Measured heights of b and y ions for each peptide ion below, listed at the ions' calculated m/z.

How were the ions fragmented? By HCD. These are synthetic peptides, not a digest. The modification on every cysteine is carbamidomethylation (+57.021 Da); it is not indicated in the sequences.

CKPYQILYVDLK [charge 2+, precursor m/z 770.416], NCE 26
147.113	9	y1
260.197	22	y2
289.133	39	b2
375.224	4	y3
626.353	11	y10(2+)
637.356	9	y5
750.440	8	y6
863.524	3	y7
991.582	7	y8
1154.646	3	y9
1251.698	100	y10
1280.634	18	b10
1393.718	3	b11

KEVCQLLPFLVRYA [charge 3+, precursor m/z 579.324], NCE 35
253.118	1	y2
258.145	1	b2
259.126	1	b4(2+)
323.155	8	b5(2+)
357.213	3	b3
379.697	3	b6(2+)
409.219	4	y3
433.250	24	y7(2+)
436.239	1	b7(2+)
489.792	1	y8(2+)
508.288	12	y4
517.244	5	b4
621.372	26	y5
645.302	29	b5
758.387	38	b6
768.440	24	y6
865.493	100	y7
871.471	12	b7
978.577	2	y8
1115.592	1	b9

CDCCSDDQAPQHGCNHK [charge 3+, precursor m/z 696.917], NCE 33
147.113	12	y1
276.065	64	b2
284.172	9	y2
376.666	9	y6(2+)
398.215	5	y3
436.096	58	b3
489.222	64	y8(2+)
524.741	22	y9(2+)
558.245	6	y4
588.770	10	y10(2+)
596.126	6	b4
615.267	39	y5
646.283	24	y11(2+)
703.797	23	y12(2+)
747.313	63	y13(2+)
752.326	38	y6
798.185	8	b6
827.328	44	y14(2+)
880.384	7	y7
907.344	42	y15(2+)
913.212	9	b7
964.857	18	y16(2+)
977.437	100	y8
1048.474	19	y9
1112.308	2	b9
1291.560	3	y11

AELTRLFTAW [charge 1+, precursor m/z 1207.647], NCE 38
201.087	100	b2
205.097	18	y1
276.134	14	y2
314.171	60	b3
377.182	2	y3
415.219	35	b4
571.320	53	b5
637.334	1	y5
684.404	6	b6
793.436	8	y6
831.472	6	b7
894.483	4	y7
932.520	6	b8
1003.557	9	b9
1007.567	18	y8

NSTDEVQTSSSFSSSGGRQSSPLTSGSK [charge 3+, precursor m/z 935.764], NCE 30
147.113	5	y1
202.082	26	b2
291.166	18	y3
378.198	24	y4
418.157	16	b4
479.246	28	y5
547.199	20	b5
631.328	8	y13(2+)
646.268	9	b6
689.383	30	y7
718.360	11	y15(2+)
761.876	16	y16(2+)
878.927	18	y18(2+)
922.443	25	y19(2+)
965.959	65	y20(2+)
1016.483	100	y21(2+)
1080.512	80	y22(2+)
1130.046	37	y23(2+)
1194.567	8	y24(2+)
1252.081	15	y25(2+)
1302.605	10	y26(2+)
1348.682	9	y14
1435.714	8	y15
1522.746	13	y16

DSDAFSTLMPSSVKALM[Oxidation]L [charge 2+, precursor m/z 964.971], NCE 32
203.066	7	b2
279.137	14	y2
318.093	31	b3
389.130	36	b4
392.221	3	y3
481.273	1	y9(2+)
536.199	22	b5
591.353	30	y5
623.231	4	b6
690.422	6	y6
724.278	5	b7
777.454	6	y7
837.362	9	b8
864.486	4	y8
961.539	100	y9
968.403	3	b9
1092.579	31	y10
1205.663	9	y11
1306.711	7	y12
1393.743	9	y13
1537.720	1	b15
1540.811	1	y14
1650.804	1	b16

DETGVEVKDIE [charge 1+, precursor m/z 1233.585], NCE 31
245.077	11	b2
261.145	3	y2
346.124	12	b3
403.146	31	b4
502.214	41	b5
504.266	81	y4
603.335	35	y5
631.257	58	b6
730.325	27	b7
732.377	19	y6
858.420	6	b8
888.467	5	y8
973.447	100	b9
989.515	11	y9
1086.531	50	b10
1118.558	5	y10

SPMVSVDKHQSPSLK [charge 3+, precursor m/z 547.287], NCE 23
147.113	6	y1
185.092	22	b2
316.133	12	b3
398.719	17	y7(2+)
415.201	20	b4
462.767	28	y8(2+)
491.245	3	b9(2+)
520.280	2	y9(2+)
555.274	3	b10(2+)
569.814	12	y10(2+)
613.330	100	y11(2+)
659.372	6	y6
662.865	70	y12(2+)
716.328	11	b7
728.385	88	y13(2+)
747.375	7	b14(2+)
776.911	6	y14(2+)
796.431	8	y7

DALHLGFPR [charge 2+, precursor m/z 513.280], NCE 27
175.119	3	y1
187.071	12	b2
272.172	10	y2
300.155	5	b3
363.706	100	y6(2+)
419.240	6	y3
420.248	32	y7(2+)
437.214	45	b4
455.767	17	y8(2+)
476.262	83	y4
550.298	25	b5
589.346	78	y5
607.320	6	b6
726.405	47	y6
754.388	6	b7
839.489	6	y7

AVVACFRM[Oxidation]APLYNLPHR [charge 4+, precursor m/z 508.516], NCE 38
137.082	3	y3(3+)
171.113	51	b2
175.119	40	y1
205.119	9	y3(2+)
261.661	2	y4(2+)
270.181	5	b3
312.178	10	y2
341.218	1	b4
400.214	1	y6(2+)
409.231	100	y3
476.231	2	b8(2+)
505.283	4	y8(2+)
511.749	1	b9(2+)
522.315	17	y4
560.276	1	b10(2+)
564.282	2	y13(3+)
636.358	46	y5
648.317	2	b6
692.369	2	y11(2+)
765.904	3	y12(2+)
799.421	42	y6
804.419	1	b7
845.919	6	y13(2+)
881.437	7	y14(2+)
912.505	11	y7
951.454	1	b8
1009.558	13	y8
1022.491	2	b9
1080.595	1	y9

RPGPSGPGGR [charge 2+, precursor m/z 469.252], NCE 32
175.119	21	y1
254.161	18	b2
311.183	4	b3
314.164	9	y7(2+)
342.675	3	y8(2+)
382.196	3	b9(2+)
386.215	7	y4
391.201	26	y9(2+)
443.236	4	y5
495.267	7	b5
552.289	25	b6
627.321	10	y7
649.342	3	b7
684.342	30	y8
706.363	14	b8
763.385	27	b9
781.395	100	y9

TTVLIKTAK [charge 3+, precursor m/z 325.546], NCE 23
147.113	16	y1
160.102	1	y3(2+)
203.103	15	b2
218.150	6	y2
224.150	3	y4(2+)
280.692	6	y5(2+)
302.171	4	b3
319.198	25	y3
328.721	1	b6(2+)
337.234	44	y6(2+)
386.768	64	y7(2+)
415.255	4	b4
437.292	64	y8(2+)
447.293	30	y4
560.377	67	y5
656.434	3	b6
673.461	100	y6
772.529	3	y7

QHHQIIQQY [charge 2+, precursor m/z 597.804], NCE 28
182.081	36	y1
266.125	14	b2
310.140	59	y2
322.667	13	b5(2+)
379.209	34	b6(2+)
403.184	22	b3
438.198	21	y3
443.238	62	b7(2+)
507.267	62	b8(2+)
531.242	31	b4
551.282	6	y4
644.326	60	b5
757.410	100	b6
885.469	73	b7
929.484	8	y7
1013.528	11	b8

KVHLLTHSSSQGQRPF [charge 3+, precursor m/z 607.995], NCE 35
166.086	9	y1
228.171	30	b2
263.139	77	y2
346.726	2	b6(2+)
365.230	36	b3
366.693	4	y6(2+)
410.209	3	y7(2+)
415.256	41	b7(2+)
419.240	20	y3
458.772	28	b8(2+)
478.314	16	b4
497.241	3	y9(2+)
502.288	9	b9(2+)
545.804	6	b10(2+)
547.299	17	y4
565.771	54	y10(2+)
591.398	9	b5
604.320	100	y5
609.833	3	b11(2+)
616.294	28	y11(2+)
638.344	3	b12(2+)
672.836	26	y12(2+)
692.445	14	b6
702.373	2	b13(2+)
729.378	41	y13(2+)
732.379	38	y6
797.908	66	y14(2+)
819.411	65	y7
847.442	16	y15(2+)
906.443	84	y8
993.475	96	y9
1130.534	18	y10
1231.581	10	y11